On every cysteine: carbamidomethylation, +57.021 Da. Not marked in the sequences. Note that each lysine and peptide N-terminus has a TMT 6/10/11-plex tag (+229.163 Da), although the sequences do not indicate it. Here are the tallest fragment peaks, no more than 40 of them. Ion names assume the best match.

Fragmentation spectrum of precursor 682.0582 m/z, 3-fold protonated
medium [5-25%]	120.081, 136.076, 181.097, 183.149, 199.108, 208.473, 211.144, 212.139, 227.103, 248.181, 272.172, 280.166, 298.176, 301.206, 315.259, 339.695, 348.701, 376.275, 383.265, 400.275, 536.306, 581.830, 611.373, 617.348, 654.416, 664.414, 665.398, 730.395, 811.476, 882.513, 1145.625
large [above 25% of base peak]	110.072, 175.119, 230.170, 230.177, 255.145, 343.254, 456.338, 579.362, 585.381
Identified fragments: 175.119 -> y1 +R, 272.172 -> y2 +P, 579.362 -> y5 +PPL, 581.830 -> y10 2+, 617.348 -> y11 2+ +A, 730.395 -> y13 2+ +PE, 343.254 -> b1 +L, 456.338 -> b2 +L, 585.381 -> b3 +E, 811.476 -> b5 +PE, 882.513 -> b6 +A, 255.145 -> y2-NH3, 1145.625 -> y10-NH3, 315.259 -> a1, 183.149 -> int(PL-CO), 199.108 -> int(EP-CO), 211.144 -> int(PL), 227.103 -> int(EP), 230.170 -> whole tag
What it could be:
1. LLEPEAPGLCRPPLPR (prob. 0.99)
Mods: only the fixed ones; Monoisotopic mass: 2043.1502 Da; Cleavages seen: 8 of 15; Protein: Afadin (AFDN, P55196); Residues: 1675-1690; Protein's organism: Homo sapiens; Neutral mass: 2043.153 Da

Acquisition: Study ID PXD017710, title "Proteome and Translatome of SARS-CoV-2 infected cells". Sampled organism(s): Homo sapiens. Sample conditions: run type: fraction series; material: cells; fraction: 5. Peptides were generated by digestion with trypsin. Run on Q Exactive HF, fragmented with HCD.